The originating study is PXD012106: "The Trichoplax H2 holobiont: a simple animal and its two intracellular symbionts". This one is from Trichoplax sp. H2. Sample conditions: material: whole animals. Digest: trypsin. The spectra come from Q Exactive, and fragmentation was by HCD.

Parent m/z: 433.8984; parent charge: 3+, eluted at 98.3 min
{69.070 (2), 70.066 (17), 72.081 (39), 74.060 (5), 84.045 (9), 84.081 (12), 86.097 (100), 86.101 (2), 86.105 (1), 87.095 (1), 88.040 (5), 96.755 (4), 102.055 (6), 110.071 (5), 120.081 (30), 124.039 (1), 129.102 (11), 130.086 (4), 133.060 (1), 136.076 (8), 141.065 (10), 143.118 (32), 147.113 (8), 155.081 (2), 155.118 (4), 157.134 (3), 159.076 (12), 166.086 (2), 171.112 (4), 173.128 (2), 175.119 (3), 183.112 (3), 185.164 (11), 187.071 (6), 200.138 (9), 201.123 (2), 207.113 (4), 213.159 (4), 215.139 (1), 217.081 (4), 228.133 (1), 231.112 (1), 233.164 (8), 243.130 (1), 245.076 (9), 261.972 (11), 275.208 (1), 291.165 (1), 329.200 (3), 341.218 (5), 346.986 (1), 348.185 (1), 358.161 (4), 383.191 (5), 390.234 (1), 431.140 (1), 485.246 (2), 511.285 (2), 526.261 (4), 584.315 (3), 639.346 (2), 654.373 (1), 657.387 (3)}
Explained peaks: 147.113 (y1 +K), 74.060 (y1++), 275.208 (y2 +K), 390.234 (y3 +D), 657.387 (y6 +PGI), 329.200 (y6++), 187.071 (b2 +GE), 431.140 (b4 +DE), 129.102 (y1-H2O), 130.086 (y1-NH3), 159.076 (a2), 143.118 (internal GI-CO), 155.081 (internal PG), 171.112 (internal GI), 185.164 (internal IV-CO), 213.159 (internal IV), 217.081 (internal ED-CO), 245.076 (internal ED), 358.161 (internal DEI), 383.191 (internal PGID), 511.285 (internal PGIDK), 70.066 (imm P), 72.081 (imm V), 84.045 (imm E-H2O), 84.081 (imm K-NH3), 86.097 (imm L/I), 88.040 (imm D), 102.055 (imm E)
Proposed peptide: GEDEIVPGIDKK (prob. 98%)
Modifications: none
Calculated monoisotopic mass: 1298.6718 Da
Matched intensity: 70%
Bonds covered: 6 of 11
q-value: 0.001
Protein match: Bleomycin hydrolase (TRIADDRAFT_28626, B3S4M2)
Residues: 2-13
Order not shown by the fragments: G1-E2, D3-E4, I5-V6, P7-I9